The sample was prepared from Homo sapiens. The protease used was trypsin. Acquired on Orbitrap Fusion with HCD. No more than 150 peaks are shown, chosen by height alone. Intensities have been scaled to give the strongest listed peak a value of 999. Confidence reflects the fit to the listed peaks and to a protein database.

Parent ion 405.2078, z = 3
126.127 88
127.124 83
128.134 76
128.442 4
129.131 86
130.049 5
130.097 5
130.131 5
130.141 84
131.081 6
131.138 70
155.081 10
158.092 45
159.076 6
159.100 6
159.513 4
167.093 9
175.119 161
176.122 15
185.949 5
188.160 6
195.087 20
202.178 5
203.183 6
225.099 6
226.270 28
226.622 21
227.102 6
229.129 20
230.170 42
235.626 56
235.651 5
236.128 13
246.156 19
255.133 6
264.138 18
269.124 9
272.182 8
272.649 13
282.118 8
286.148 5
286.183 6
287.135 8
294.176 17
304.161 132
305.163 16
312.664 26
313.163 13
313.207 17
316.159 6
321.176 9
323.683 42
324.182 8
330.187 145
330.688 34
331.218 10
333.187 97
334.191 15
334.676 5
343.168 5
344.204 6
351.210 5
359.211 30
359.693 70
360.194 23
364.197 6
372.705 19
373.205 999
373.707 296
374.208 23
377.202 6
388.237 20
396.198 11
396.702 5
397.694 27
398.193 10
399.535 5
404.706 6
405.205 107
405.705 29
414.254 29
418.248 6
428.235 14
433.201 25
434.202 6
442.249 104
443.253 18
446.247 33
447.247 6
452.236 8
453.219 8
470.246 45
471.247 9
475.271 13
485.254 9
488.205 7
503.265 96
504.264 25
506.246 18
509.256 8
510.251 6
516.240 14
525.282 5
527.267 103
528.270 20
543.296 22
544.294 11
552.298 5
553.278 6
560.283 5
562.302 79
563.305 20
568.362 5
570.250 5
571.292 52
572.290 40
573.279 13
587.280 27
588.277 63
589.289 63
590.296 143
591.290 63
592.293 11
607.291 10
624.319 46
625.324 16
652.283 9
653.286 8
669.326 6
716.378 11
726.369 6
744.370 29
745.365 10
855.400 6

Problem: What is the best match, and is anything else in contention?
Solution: (tmt)-ESGSPGHSAR
Probability correct: 99%

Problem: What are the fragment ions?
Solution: 126.127: reporter ion | 127.124: reporter ion | 128.134: reporter ion | 129.131: reporter ion | 130.131: reporter ion | 130.141: reporter ion | 131.138: reporter ion | 158.092: y1-NH3+ | 175.119: y1+ | 176.122: y1+ M+1 | 226.622: y4-H2O++ | 229.129: y2-NH3+ | 230.170: cleaved tag | 235.626: y4++ | 236.128: y4++ M+1 | 246.156: y2+ | 255.133: y5-H2O++ | 264.138: y5++ | 282.118: int GHS | 312.664: y6++ | 313.163: y6++ M+1 | 316.159: y3-NH3+ | 331.218: a1+ | 333.187: y3+ | 334.191: y3+ M+1 | 359.211: b1+ | 399.535: prec-NH3+++ | 405.205: prec+++ | 418.248: a2+ | 428.235: b2-H2O+ | 446.247: b2+ | 447.247: b2+ M+1 | 452.236: y4-H2O+ | 453.219: y4-NH3+ | 470.246: y4+ | 471.247: y4+ M+1 | 475.271: a3+ | 485.254: b3-H2O+ | 503.265: b3+ | 504.264: b3+ M+1 | 509.256: y5-H2O+ | 527.267: y5+ | 528.270: y5+ M+1 | 562.302: a4+ | 563.305: a4+ M+1 | 590.296: b4+ | 607.291: y6-NH3+ | 624.319: y6+ | 625.324: y6+ M+1 | 716.378: a6+ | 744.370: b6+ | 855.400: y9+

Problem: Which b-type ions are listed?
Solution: b1, b2, b3, b4 and b6.

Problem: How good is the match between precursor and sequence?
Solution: That is an error of -2.8 ppm, since the calculated m/z is 405.2089.

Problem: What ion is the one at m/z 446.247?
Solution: The peak at m/z 446.247 comes from b2+, that is, the first 2 residues (ES), charge 1+.

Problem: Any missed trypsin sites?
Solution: None.